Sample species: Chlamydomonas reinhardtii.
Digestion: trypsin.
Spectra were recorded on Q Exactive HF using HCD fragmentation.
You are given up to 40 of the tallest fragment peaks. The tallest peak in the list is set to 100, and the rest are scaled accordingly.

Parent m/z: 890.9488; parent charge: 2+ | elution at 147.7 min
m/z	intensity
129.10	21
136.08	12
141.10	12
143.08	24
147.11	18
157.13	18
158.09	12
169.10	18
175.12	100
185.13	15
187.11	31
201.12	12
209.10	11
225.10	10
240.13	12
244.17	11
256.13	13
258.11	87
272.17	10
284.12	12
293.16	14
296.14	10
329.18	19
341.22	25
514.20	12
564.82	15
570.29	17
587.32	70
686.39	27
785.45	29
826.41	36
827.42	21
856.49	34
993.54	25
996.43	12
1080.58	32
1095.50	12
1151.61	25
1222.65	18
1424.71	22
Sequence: AADVSDAASHAVVPLSDR
Certainty: near certain, 99%
Formula: C74H121N23O28
Precursor mass error: +4.4 ppm
Share of listed intensity explained: 68%
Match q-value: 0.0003
Source protein: Radial spoke protein 10 (CHLRE_16g690450v5, A0A2K3CU78)
Location: 652-669
Precursor neutral mass: 1779.883 Da
Cleavage: one end was not made by the enzyme
Fragment assignments: b2 = 143.08 | y1-NH3 = 158.09 | int. VS-H2O = 169.10 | y1 = 175.12 | int. VS = 187.11 | int. LS = 201.12 | int. HA = 209.10 | int. SH = 225.10 | b3 = 258.11 | int. ASH = 296.14 | y5-NH3 = 570.29 | y5 = 587.32 | y6 = 686.39 | y7 = 785.45 | y8 = 856.49 | y9 = 993.54 | b11 = 996.43 | y10 = 1080.58 | b12 = 1095.50 | y11 = 1151.61 | y12 = 1222.65 | y14 = 1424.71